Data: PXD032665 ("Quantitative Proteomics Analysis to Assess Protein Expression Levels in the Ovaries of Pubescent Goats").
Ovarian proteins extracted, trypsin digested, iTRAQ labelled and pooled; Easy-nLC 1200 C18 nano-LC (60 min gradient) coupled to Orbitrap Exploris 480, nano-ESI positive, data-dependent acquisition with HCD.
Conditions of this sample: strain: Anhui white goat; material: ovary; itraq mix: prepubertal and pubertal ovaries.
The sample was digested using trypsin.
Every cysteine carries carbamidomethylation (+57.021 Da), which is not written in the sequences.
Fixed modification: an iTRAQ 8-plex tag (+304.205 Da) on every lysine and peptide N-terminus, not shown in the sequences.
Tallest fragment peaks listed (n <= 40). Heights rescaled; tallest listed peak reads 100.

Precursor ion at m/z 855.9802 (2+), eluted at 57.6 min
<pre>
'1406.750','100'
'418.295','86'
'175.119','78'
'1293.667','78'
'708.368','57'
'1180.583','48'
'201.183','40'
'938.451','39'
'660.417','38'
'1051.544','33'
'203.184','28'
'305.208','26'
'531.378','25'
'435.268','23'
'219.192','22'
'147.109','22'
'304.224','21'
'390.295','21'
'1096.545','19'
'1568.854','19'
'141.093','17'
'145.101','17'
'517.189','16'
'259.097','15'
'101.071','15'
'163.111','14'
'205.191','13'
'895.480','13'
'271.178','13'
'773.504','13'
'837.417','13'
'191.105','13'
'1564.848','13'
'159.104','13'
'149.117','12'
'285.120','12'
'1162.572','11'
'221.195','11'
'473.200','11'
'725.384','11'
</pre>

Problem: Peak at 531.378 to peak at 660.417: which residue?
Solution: The residue mass of glutamate (E) is 129.043, which matches the gap of 129.039.

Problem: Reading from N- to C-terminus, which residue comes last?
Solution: It is arginine (R).

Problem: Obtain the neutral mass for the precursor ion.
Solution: 1709.946 Da, where the mass equals 2 times (m/z − 1.00728).

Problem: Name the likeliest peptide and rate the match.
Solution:
1. LLEITEGSEFLR 99%

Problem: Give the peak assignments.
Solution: 175.119 -> y1; 435.268 -> y3; 708.368 -> y6; 837.417 -> y7; 938.451 -> y8; 1051.544 -> y9; 1180.583 -> y10; 1293.667 -> y11; 418.295 -> b1; 531.378 -> b2; 660.417 -> b3; 773.504 -> b4; 271.178 -> y2-NH3; 1162.572 -> y10-H2O; 390.295 -> a1

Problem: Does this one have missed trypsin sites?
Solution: The peptide contains none.